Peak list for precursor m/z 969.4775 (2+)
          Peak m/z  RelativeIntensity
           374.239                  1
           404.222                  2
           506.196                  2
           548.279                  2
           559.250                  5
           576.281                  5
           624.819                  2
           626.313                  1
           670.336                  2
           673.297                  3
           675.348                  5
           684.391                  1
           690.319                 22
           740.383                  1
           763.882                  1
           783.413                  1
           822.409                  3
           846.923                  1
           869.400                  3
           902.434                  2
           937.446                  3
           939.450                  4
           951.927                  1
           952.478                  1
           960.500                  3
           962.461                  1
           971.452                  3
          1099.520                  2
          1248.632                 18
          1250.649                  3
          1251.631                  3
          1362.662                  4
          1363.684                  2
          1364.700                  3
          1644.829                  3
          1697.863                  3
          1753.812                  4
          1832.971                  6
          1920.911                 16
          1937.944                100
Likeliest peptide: AINNYNPK(hib)DFDWNLK (prob. 0.90)
Monoisotopic mass: 1936.9319 Da | Precursor error: +4.4 ppm | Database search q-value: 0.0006 | Protein's organism: Mus musculus
Ion assignments: 374.24 [y3] | 506.20 [int NNYN] | 548.28 [a5] | 559.25 [b5-NH3] | 576.28 [b5] | 624.82 [y9²⁺] | 673.30 [b6-NH3] | 675.35 [y5] | 690.32 [b6] | 822.41 [y6] | 937.45 [y7] | 1099.52 [b9-NH3] | 1248.63 [y9] | 1362.66 [y10] | 1753.81 [y13] | 1937.94 [prec]

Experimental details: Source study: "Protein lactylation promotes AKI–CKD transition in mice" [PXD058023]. The sample material stems from Mus musculus. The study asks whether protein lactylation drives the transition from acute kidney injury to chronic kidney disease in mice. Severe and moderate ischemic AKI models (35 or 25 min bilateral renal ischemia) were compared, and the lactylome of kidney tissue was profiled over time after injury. Sample details: material: kidney. The protease here was trypsin. The measurements were made on timsTOF Pro. Where isotope peaks gave a fragment's charge, it was converted to its singly charged m/z.